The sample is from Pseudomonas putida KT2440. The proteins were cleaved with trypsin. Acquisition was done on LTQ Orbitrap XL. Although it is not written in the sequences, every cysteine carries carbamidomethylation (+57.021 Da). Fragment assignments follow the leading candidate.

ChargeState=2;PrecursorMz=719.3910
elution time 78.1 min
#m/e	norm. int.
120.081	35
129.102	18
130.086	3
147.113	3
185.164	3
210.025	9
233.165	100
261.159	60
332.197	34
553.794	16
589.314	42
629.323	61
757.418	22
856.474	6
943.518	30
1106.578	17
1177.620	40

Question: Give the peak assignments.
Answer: 147.113 (y1 +K) | 629.323 (y5) | 757.418 (y6 +K) | 943.518 (y8 +SV) | 1106.578 (y9 +Y) | 553.794 (y9(2+)) | 1177.620 (y10 +A) | 589.314 (y10(2+)) | 261.159 (b2 +FI) | 332.197 (b3 +A) | 129.102 (y1-H2O) | 130.086 (y1-NH3) | 233.165 (a2) | 120.081 (Imm-F)

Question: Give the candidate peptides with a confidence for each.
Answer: FIAYSVKPEQQK
Confidence: firm
Competing matches: none found

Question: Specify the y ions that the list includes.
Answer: y1, y5, y6, y8, y9 and y10.

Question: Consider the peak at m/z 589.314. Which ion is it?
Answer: Ion: y10(2+). m/z: 589.314. Corresponds to the last 10 residues (AYSVKPEQQK), charge 2+.

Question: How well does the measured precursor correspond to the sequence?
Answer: Calculated m/z: 719.3905; error: +0.8 ppm.